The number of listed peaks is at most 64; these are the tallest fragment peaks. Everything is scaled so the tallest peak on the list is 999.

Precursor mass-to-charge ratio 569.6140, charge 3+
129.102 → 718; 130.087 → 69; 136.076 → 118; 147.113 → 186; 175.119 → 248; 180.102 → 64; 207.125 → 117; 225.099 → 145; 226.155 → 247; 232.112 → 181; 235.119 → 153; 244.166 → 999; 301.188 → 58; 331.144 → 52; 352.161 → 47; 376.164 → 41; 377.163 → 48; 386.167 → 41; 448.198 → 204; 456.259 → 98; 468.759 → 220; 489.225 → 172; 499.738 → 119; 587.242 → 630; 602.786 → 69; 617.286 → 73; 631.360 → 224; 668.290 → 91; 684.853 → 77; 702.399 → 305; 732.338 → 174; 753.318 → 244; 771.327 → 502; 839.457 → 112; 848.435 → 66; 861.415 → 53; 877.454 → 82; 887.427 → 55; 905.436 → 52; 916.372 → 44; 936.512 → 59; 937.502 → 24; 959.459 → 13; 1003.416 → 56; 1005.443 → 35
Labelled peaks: 147.113 -> y1; 244.166 -> y2; 631.360 -> y6; 702.399 -> y7; 839.457 -> y8; 936.512 -> y9; 468.759 -> y9^2; 587.242 -> b5; 771.327 -> b7; 386.167 -> b7^2; 1005.443 -> b9; 668.290 -> b13^2; 732.338 -> b14^2; 129.102 -> y1-H2O; 130.087 -> y1-NH3; 226.155 -> y2-H2O; 753.318 -> b7-H2O; 377.163 -> b7-H2O^2; 207.125 -> PH-CO internal; 232.112 -> CK internal; 235.119 -> PH internal; 331.144 -> AGVC internal
Interpretation: RDEGEPSPHAGVCKPK (high, 99%)
Chemical formula: C71H115N23O24S
Error: -0.3 ppm
Bonds covered: 8 of 15
Species: Mus musculus
Precursor neutral mass: 1705.820 Da

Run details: Biological source: Mus musculus. Recorded for this sample: material: nuclear extract; extract: GFP-trap immunoprecipitate. Protease for the digest: trypsin. Fragmentation by HCD; spectra measured on Q Exactive HF-X.